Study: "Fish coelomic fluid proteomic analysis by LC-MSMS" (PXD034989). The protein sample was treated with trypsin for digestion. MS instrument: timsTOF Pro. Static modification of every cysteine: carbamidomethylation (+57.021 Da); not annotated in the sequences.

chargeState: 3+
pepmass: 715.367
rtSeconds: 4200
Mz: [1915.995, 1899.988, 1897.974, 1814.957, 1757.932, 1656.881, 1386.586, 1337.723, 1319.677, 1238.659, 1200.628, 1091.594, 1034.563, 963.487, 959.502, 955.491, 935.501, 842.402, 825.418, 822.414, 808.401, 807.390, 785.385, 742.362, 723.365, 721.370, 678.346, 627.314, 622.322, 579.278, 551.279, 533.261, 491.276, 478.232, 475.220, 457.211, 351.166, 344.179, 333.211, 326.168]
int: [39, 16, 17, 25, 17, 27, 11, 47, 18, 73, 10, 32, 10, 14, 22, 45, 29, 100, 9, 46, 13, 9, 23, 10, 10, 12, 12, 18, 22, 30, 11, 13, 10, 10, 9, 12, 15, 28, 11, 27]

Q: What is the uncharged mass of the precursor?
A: 2143.079 Da, the result of (m/z minus 1.00728) times 3.

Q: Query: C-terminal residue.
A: K, lysine.

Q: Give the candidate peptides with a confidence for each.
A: EVTGTGYVVFGVITTESEKK [0.90]

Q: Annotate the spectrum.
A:
491.28  y4
721.37  y6
807.39  b8
822.41  y7
935.50  y8
1034.56  y9
1091.59  y10
1238.66  y11
1337.72  y12
1656.88  y15
1757.93  y16
1814.96  y17
1897.97  y18-H2O
1916.00  y18
Looks chimeric with: ELTMLGYGTMVSK/2 at m/z 715.36, with y3 333.21, b3 344.18, b4 475.22, y6 622.32, y7 785.39, y8 842.40, y9 955.49